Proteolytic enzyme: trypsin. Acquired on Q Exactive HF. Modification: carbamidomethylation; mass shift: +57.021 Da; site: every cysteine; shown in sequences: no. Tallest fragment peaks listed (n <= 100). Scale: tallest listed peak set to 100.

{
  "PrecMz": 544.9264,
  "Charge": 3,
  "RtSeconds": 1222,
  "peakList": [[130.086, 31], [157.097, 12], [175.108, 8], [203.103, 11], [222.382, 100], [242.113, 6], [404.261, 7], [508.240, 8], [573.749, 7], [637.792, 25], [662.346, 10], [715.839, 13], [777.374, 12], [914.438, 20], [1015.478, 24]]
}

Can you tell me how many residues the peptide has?
14 residues.

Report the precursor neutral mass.
Evaluating 3 × (m/z − 1.00728) gives 1631.757 Da.

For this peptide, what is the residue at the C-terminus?
That is lysine (K).

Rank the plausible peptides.
TTGVMQTHDEETRK
Confidence: confident, 99%

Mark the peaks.
404.261 [y3 +TRK]; 662.346 [y5 +EE]; 777.374 [y6 +D]; 914.438 [y7 +H]; 1015.478 [y8 +T]; 508.240 [y8(2+)]; 637.792 [y10(2+) +MQ]; 715.839 [y12(2+) +GV]; 203.103 [b2 +TT]; 130.086 [y1-NH3]; 242.113 [b3-H2O]; 175.108 [a2]; 157.097 [GV internal]

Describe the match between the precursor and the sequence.
Error in ppm: 0.0 (calculated m/z 544.9264).